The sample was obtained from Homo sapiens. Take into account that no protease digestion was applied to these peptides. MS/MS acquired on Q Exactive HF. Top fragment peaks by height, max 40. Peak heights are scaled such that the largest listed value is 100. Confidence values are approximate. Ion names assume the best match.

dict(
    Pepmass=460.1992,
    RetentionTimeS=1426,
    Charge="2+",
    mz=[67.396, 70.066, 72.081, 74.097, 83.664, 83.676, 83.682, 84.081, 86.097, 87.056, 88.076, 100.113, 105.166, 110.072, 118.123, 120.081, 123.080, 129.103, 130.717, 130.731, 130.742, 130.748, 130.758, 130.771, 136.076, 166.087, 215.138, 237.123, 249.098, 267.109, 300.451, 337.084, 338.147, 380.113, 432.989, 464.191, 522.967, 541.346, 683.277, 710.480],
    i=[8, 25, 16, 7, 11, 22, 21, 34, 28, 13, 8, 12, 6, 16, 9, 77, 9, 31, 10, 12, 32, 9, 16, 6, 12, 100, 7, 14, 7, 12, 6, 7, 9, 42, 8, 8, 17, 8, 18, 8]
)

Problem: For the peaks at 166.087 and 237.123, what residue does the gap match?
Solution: A difference of 71.036 is observed; it matches alanine (A), residue mass 71.037.

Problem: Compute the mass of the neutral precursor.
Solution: 918.384 Da, obtained as 2 × (m/z − 1.00728).

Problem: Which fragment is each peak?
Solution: y1+ (166.087); y2+ (237.123); b2+ (267.109); b3+ (338.147); b7+ (683.277); b2-H2O+ (249.098); b5-H2O+ (464.191); immonium N (87.056); immonium H (110.072); immonium F (120.081)

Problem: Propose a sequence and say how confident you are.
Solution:
  EHAGSSNAF (prob. 99%)